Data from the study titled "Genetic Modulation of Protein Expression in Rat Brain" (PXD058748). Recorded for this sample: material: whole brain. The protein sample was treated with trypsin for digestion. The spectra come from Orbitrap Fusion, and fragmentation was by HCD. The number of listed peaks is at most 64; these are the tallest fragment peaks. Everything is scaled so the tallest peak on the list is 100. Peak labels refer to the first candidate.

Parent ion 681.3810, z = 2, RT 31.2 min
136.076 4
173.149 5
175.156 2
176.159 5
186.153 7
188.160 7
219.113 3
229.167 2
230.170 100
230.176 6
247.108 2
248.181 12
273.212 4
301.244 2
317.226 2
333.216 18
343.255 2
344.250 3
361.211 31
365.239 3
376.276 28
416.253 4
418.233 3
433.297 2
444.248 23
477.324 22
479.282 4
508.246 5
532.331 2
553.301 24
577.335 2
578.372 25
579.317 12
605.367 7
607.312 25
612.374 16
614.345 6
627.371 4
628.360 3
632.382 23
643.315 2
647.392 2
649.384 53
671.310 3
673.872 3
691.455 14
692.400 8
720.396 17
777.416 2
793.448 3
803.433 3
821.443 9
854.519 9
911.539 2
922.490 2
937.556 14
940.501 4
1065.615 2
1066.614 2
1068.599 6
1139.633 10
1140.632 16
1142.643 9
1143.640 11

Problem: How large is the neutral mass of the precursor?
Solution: (m/z − 1.00728) × 2 = 1360.747 Da.

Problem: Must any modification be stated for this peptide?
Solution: Yes, the peptide carries a TMT 6/10/11-plex tag on the N-terminus, oxidation on M2 and a TMT 6/10/11-plex tag on K7.

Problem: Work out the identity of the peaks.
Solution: 376.276 is y1, 477.324 is y2, 578.372 is y3, 691.455 is y4, 854.519 is y5, 361.211 is b1, 508.246 is b2, 671.310 is b3, 937.556 is y6-CH4SO, 444.248 is b2-CH4SO, 607.312 is b3-CH4SO, 720.396 is b4-CH4SO, 821.443 is b5-CH4SO, 922.490 is b6-CH4SO, 333.216 is a1, 643.315 is a3, 649.384 is precursor-CH4SO++, 136.076 is Imm-Y, 230.170 is cleaved tag

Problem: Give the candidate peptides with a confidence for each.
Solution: (+229.16)-MM(+15.99)YLTTK(+229.16), 98%

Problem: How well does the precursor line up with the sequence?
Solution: The m/z calculates to 681.3823, so the error is -1.9 ppm.

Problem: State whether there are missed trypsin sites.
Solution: Missed sites: 0.